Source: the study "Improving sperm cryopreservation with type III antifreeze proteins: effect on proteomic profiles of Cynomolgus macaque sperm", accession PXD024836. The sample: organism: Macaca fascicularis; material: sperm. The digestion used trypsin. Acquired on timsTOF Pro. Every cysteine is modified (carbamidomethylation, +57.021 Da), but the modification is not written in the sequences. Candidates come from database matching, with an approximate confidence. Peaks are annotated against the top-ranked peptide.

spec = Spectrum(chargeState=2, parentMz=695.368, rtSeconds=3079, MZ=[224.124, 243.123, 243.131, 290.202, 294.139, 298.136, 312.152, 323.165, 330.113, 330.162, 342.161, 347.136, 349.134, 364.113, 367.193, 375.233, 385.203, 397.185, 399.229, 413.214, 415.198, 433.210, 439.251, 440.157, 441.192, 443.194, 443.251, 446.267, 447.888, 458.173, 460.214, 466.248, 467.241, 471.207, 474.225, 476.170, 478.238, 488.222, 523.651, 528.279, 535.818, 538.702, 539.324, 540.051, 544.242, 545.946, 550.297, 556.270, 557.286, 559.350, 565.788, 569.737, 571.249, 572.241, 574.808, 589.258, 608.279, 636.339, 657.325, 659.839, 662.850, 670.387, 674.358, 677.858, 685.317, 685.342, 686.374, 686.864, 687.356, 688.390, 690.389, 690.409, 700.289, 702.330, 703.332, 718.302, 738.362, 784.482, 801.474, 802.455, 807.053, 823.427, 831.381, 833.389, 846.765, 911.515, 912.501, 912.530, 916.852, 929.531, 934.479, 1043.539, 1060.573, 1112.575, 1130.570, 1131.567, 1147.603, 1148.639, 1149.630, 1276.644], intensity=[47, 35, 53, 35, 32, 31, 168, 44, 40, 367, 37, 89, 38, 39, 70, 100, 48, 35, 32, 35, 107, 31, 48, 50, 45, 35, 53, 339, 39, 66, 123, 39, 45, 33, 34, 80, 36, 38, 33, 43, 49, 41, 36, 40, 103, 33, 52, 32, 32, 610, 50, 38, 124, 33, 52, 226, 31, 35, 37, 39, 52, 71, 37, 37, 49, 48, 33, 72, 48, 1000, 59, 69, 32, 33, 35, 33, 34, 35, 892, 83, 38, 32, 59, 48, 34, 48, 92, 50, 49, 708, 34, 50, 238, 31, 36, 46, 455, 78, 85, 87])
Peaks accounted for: 243.131 = b2, 312.152 = b3-H2O, 330.162 = b3, 347.136 = int(SMQ), 375.233 = y3, 443.194 = b4-H2O, 446.267 = y4, 460.214 = int(SMQL), 559.350 = y5, 565.788 = y10-NH3^2+, 571.249 = b5-H2O, 589.258 = b5, 670.387 = y6-H2O, 685.317 = b6-NH3, 688.390 = y6, 801.474 = y7, 831.381 = b7, 911.515 = y8-H2O, 912.501 = y8-NH3, 929.531 = y8, 1043.539 = y9-NH3, 1060.573 = y9, 1130.570 = y10-NH3, 1131.567 = y10-NH3 13C, 1147.603 = y10, 1276.644 = y11
Best hit: LESMQLELASLR (confidence 99%)
Modified residues: none | Molecular formula: C59H104N16O20S | Monoisotopic mass: 1388.7334 Da | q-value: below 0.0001 | Stretches of unproven order: S10-R12